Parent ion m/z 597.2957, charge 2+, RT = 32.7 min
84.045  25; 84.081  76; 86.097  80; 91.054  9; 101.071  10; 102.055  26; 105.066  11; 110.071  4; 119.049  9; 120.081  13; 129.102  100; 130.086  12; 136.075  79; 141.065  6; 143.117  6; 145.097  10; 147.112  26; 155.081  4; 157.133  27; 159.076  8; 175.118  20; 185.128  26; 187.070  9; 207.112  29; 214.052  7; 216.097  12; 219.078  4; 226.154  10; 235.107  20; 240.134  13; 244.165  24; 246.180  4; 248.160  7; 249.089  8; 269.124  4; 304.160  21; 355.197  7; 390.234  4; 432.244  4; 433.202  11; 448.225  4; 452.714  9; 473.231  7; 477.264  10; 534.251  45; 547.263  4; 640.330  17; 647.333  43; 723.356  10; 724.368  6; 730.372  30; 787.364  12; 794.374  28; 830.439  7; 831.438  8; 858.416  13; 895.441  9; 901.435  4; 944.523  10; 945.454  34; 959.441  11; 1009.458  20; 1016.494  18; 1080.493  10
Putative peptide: IASQM(ox)ITEER
How sure: 99%
Elemental formula: C48H84N14O19S; Intensity explained: 44%; Bond coverage: 8 of 9; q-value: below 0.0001; Protein match: COP9 signalosome complex subunit 4 (MEDL_24758, A0A8S3RWI4); Position in protein: 851-860; Neutral mass: 1192.577 Da; Residues whose order the peaks leave open: S3-Q4
Marked peaks:
ion	m/z
E-H2O immonium	84.045
L/I immonium	86.097
Q immonium	101.071
E immonium	102.055
a2	157.133
y1	175.118
b2	185.128
a3	244.165
y2	304.160
y3	433.202
y7-H2O++	452.714
y4	534.251
y5	647.333
y6-CH4SO	730.372
y6	794.374
y8-CH4SO	945.454
y8	1009.458
y9-CH4SO	1016.494
y9	1080.493

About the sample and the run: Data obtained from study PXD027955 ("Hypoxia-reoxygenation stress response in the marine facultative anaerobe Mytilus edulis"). This one is from Mytilus edulis. Experimental condition: material: digestive gland mitochondria; extract: phosphoprotein enrichment; treatment: normoxic control. The peptides result from digestion with trypsin. Analysis was carried out on Q Exactive.